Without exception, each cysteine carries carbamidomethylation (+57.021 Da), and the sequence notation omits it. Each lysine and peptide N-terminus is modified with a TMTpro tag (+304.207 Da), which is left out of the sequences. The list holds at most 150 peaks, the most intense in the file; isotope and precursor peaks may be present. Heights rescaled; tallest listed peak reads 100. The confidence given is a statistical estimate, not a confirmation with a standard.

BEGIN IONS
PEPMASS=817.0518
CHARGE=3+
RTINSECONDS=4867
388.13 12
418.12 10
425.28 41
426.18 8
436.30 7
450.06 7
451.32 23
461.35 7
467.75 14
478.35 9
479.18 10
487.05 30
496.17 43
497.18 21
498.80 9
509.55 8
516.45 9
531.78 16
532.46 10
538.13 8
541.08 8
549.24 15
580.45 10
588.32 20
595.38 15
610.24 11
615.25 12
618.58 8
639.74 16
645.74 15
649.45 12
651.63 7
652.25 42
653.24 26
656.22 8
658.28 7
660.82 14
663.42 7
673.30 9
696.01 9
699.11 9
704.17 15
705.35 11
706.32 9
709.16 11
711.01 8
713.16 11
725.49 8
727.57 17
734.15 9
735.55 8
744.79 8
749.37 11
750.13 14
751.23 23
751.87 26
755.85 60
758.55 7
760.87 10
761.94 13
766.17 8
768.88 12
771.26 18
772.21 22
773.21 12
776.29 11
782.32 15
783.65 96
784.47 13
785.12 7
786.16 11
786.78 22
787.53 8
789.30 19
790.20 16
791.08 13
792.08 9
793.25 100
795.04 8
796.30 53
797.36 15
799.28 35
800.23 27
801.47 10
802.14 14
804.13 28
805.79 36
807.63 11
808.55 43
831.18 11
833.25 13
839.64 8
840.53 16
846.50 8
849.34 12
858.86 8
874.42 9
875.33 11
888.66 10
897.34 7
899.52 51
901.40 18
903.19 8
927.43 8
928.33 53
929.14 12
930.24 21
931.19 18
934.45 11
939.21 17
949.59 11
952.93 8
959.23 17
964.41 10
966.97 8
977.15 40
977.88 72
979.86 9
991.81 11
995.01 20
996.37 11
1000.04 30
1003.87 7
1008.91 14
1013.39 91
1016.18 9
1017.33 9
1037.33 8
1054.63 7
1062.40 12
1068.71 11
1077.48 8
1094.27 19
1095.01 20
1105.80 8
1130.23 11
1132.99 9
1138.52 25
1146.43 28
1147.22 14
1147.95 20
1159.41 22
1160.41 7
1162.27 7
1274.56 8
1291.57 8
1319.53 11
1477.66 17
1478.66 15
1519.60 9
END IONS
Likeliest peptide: MINEFGYCSLDYGVAYSR
Assignment confidence: high, 90%
Mods: only the fixed ones | Formula: C103[13C]7H162N24[15N]2O33S2 | Theoretical neutral mass: 2448.1415 Da | Share of listed intensity explained: 25% | Observed mass: 2448.134 Da | Order not shown by the fragments: E4-F5, S9-L10, D11-Y12, Y16-R18
Fragment matches:
1013.39  b15²⁺
977.88  b14²⁺
755.85  y13²⁺
928.33  b13²⁺
899.52  b12²⁺
496.17  y4
652.25  y6
425.28  y3
1159.41  b7
930.24  y8
727.57  y12²⁺
595.38  y5
549.24  b2
645.74  y11²⁺
996.37  b6
1319.53  b8
1519.60  b10
426.18  y3+i
1291.57  a8
1160.41  b7+i
663.42  b3
436.30  b1
1003.87  b15-H2O²⁺

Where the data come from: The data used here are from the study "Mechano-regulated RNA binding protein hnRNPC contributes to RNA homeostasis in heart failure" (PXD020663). Species of origin: Homo sapiens. The protein sample was treated with trypsin for digestion. Fragmentation: CID; instrument: Orbitrap Fusion Lumos. Low-resolution MS/MS; allow 0.5 m/z on fragment masses.